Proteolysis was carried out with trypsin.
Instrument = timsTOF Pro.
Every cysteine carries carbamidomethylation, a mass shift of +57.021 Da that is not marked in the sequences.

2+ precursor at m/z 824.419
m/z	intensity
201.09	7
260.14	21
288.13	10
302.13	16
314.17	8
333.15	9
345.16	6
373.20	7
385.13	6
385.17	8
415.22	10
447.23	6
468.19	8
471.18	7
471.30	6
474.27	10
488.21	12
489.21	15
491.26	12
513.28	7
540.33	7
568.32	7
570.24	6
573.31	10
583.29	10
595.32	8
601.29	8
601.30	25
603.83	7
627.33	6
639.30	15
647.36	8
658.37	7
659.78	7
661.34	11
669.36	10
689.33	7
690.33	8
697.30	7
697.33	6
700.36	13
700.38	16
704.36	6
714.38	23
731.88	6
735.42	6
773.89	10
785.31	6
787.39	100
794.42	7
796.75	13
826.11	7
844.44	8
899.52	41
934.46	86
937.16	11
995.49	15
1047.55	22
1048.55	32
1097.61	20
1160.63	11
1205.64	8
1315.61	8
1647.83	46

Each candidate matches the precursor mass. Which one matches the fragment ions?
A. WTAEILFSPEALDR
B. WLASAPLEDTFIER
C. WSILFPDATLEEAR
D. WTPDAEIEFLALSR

WTAEILFSPEALDR, labeled A. The b and y ion matches total 10 for A, 0 for B, 1 for C and 1 for D.

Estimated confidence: 0.99
Peak assignments:
* 474.27 = y4
* 700.36 = y6
* 787.39 = y7
* 934.46 = y8
* 1047.55 = y9
* 1160.63 = y10
* 288.13 = b2
* 488.21 = b4
* 601.30 = b5
* 714.38 = b6
* 583.29 = b5-H2O
* 260.14 = a2
* 1647.83 = prec
* 302.13 = internal TAE
* 314.17 = internal AEI
* 385.17 = internal SPEA
* 415.22 = internal TAEI